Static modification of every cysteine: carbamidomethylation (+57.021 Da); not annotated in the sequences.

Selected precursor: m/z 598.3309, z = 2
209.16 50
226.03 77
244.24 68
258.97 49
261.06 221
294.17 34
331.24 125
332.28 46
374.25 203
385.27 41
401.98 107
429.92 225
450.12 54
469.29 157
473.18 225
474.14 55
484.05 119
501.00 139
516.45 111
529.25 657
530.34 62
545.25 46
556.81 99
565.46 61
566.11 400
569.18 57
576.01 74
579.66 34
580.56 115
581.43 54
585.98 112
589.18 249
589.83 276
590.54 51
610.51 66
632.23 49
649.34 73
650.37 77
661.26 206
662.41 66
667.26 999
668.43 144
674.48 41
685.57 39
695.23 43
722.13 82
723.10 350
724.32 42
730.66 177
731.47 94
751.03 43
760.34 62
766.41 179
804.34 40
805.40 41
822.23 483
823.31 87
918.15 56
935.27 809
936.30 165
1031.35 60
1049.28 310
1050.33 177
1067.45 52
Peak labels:
261.06: y(2) +NK
374.25: y(3) +I
473.18: y(4) +V
667.26: y(6) +GH
766.41: y(7) +V
469.29: y(9)++ +GN
258.97: b(2) +[-17.0265]-QF
429.92: b(4) +GN
529.25: b(5) +V
585.98: b(6) +G
723.10: b(7) +H
822.23: b(8) +V
935.27: b(9) +I
1049.28: b(10) +N
649.34: y(6)-H2O
650.37: y(6)-NH3
1067.45: y(10)-NH3
569.18: b(6)-NH3
804.34: b(8)-H2O
1031.35: b(10)-H2O
401.98: a(4)
695.23: a(7)
589.18: prec-H2O++
474.14: y(4) isotope
530.34: b(5) isotope
668.43: y(6) isotope
823.31: b(8) isotope
936.30: b(9) isotope
1050.33: b(10) isotope
Candidate: [-17.0265]-QFGNVGHVINK
Probability correct: 0.99
Mods: cyclisation to pyroglutamate on the N-terminus
Error: +27.3 ppm
Bond coverage: 8 of 10
Precursor neutral mass: 1194.647 Da
Stretches of unproven order: Q1-F2, G3-N4

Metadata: Derived from Oryza sativa. Experimental condition: material: undifferentiated cultured cells; extract: tryptic digest; fraction: SCX fraction 5. The digest was prepared with trypsin. Mass spectrometer used: LTQ Orbitrap. Fragment tolerance: 0.5 m/z.